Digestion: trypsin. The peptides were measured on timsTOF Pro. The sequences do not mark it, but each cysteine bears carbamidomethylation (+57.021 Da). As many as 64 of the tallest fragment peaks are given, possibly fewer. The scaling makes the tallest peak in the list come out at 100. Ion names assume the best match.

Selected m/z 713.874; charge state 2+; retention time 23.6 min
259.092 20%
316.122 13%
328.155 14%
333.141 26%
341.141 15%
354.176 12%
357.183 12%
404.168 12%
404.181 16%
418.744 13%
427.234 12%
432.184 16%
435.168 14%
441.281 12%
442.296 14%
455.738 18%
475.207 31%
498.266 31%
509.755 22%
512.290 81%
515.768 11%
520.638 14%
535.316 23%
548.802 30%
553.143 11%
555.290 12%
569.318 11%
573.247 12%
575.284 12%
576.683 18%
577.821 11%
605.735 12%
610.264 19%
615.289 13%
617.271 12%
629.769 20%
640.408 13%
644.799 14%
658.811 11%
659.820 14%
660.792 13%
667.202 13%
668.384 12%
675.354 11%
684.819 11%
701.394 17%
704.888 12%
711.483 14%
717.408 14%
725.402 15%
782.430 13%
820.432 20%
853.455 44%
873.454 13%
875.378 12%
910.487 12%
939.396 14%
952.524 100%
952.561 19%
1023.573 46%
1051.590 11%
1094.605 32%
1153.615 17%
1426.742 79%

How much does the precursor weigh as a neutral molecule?
1425.733 Da; that is (m/z − 1.00728) times 2.

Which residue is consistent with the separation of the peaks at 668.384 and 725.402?
The difference is 57.018, which corresponds to glycine (G), residue mass 57.021.

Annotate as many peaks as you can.
333.141  y3 +GQE
404.181  y4 +A
475.207  y5 +A
427.234  b5
555.290  b7 +GA
668.384  b8 +L
725.402  b9 +G
782.430  b10 +G
853.455  b11 +A
952.524  b12 +V
1023.573  b13 +A
512.290  b13²⁺
1094.605  b14 +A
259.092  y2-NH3
1426.742  parent

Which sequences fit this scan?
RAGAAGALGGAVAAGQE, 99%